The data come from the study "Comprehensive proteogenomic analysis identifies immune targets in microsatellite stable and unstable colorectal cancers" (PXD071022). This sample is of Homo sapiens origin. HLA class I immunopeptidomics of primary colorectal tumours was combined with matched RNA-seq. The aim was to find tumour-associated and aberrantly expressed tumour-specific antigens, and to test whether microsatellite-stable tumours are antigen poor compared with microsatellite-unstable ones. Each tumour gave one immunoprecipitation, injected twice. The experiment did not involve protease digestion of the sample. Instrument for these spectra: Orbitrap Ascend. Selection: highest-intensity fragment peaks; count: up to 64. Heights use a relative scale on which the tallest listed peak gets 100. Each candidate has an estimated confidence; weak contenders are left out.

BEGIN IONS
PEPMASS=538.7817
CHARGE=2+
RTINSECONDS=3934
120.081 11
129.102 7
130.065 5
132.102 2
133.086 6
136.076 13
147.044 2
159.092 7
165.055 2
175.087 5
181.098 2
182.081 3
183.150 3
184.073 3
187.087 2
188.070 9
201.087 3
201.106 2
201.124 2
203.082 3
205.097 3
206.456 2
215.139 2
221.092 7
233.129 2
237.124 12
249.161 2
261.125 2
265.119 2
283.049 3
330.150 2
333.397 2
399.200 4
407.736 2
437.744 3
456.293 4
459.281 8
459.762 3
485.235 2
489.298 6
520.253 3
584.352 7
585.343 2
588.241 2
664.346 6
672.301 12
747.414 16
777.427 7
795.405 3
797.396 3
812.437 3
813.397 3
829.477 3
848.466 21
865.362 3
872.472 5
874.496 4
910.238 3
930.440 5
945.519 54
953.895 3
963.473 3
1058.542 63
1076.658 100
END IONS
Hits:
- MPTYQIRAP	confident, 99%
PTMs: none | Molecular formula: C48H77N13O13S | Bonds covered: 5 of 8 | From protein: cAMP-responsive element modulator (CREM, Q03060) | Position in protein: 250-258 | Taxon: Homo sapiens | Neutral mass: 1075.549 Da | Order taken from the database: I6-P9
Labelled peaks: imm. Y at 136.08, a2 at 201.11, b3 at 330.15, y4 at 456.29, y5 at 584.35, y6 at 747.41, y7 at 848.47, y8 at 945.52